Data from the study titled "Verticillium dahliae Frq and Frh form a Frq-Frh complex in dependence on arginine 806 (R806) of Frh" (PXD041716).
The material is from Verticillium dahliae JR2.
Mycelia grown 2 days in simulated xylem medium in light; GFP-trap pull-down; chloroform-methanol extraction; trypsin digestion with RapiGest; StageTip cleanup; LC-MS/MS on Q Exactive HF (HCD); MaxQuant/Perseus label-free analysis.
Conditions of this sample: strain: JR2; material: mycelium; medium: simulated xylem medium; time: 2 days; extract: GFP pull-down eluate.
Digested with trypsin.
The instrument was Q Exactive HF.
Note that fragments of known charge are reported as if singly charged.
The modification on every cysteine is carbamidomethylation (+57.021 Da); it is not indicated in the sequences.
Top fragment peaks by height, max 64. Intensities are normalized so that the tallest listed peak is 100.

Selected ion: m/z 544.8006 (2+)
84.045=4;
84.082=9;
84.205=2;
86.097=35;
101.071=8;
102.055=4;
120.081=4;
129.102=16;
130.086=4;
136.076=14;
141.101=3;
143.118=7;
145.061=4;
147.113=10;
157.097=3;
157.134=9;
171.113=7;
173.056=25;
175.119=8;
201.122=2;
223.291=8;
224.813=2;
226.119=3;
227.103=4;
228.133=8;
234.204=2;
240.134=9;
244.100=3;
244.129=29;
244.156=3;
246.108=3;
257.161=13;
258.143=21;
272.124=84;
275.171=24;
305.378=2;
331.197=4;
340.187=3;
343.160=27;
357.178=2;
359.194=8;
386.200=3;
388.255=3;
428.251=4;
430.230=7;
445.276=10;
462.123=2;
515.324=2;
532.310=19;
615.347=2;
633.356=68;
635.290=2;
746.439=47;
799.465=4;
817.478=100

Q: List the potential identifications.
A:
- DGVALTSGIQK	confident, 99%

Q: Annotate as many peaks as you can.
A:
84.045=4 immonium Q-NH3;
84.082=9 immonium K-NH3;
84.205=2 none;
86.097=35 immonium L/I;
101.071=8 immonium Q;
102.055=4 none;
120.081=4 none;
129.102=16 y1-H2O+;
130.086=4 y1-NH3+;
136.076=14 none;
141.101=3 none;
143.118=7 internal-VA-CO;
145.061=4 a2+;
147.113=10 y1+;
157.097=3 internal-GV;
157.134=9 none;
171.113=7 internal-VA;
173.056=25 b2+;
175.119=8 none;
201.122=2 none;
223.291=8 none;
224.813=2 none;
226.119=3 none;
227.103=4 none;
228.133=8 internal-GVA;
234.204=2 none;
240.134=9 none;
244.100=3 none;
244.129=29 a3+;
244.156=3 none;
246.108=3 internal-TSG;
257.161=13 y2-H2O+;
258.143=21 y2-NH3+;
272.124=84 b3+;
275.171=24 y2+;
305.378=2 none;
331.197=4 none;
340.187=3 none;
343.160=27 b4+;
357.178=2 none;
359.194=8 internal-LTSG;
386.200=3 internal-SGIQ;
388.255=3 y3+;
428.251=4 y4-NH3+;
430.230=7 none;
445.276=10 y4+;
462.123=2 none;
515.324=2 none;
532.310=19 y5+;
615.347=2 y6-H2O+;
633.356=68 y6+;
635.290=2 none;
746.439=47 y7+;
799.465=4 y8-H2O+;
817.478=100 y8+

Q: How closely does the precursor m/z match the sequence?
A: That is an error of -0.6 ppm, since the calculated m/z is 544.8009.

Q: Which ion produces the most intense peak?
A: The peak at m/z 817.478 comes from y8+, that is, the last 8 residues (ALTSGIQK), charge 1+.